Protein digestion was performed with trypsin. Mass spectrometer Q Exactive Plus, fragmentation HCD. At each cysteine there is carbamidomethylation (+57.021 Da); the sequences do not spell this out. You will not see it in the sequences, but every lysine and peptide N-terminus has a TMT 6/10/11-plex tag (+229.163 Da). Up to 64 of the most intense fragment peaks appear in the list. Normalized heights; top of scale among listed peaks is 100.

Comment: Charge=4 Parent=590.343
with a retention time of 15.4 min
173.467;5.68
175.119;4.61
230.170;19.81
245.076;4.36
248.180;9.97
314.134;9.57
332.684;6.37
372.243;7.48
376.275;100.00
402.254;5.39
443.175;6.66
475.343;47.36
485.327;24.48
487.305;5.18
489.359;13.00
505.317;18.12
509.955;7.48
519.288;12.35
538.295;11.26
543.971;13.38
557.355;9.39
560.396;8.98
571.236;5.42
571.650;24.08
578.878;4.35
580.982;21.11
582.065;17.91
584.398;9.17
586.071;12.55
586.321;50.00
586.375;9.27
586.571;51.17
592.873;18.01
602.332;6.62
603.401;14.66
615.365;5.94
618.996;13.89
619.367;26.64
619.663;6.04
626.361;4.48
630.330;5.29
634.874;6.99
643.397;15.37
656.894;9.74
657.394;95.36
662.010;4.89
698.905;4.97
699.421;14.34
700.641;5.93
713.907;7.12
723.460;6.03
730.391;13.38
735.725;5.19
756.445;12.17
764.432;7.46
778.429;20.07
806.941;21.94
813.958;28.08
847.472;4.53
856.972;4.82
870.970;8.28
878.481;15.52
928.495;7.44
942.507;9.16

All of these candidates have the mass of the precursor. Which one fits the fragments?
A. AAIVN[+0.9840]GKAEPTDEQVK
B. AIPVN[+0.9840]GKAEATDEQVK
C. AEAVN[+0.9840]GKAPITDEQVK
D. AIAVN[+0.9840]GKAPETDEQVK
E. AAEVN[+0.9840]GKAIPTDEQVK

A (AAIVN[+0.9840]GKAEPTDEQVK). b and y ions with a match: 15 for A, 8 for B, 8 for C, 13 for D and 10 for E.

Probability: 0.99
Interpreted peaks:
m/z 376.28: y1
m/z 475.34: y2
m/z 603.40: y3
m/z 847.47: y5
m/z 372.24: b2
m/z 485.33: b3
m/z 584.40: b4
m/z 699.42: b5
m/z 756.45: b6
m/z 557.36: b7^2
m/z 592.87: b8^2
m/z 657.39: b9^2
m/z 813.96: b12^2
m/z 878.48: b13^2
m/z 942.51: b14^2
m/z 586.38: y3-17
m/z 245.08: int DE
m/z 314.13: int PTD
m/z 443.18: int EPTD
m/z 571.24: int PTDEQ
m/z 615.37: int GKAE
m/z 230.17: cleaved tag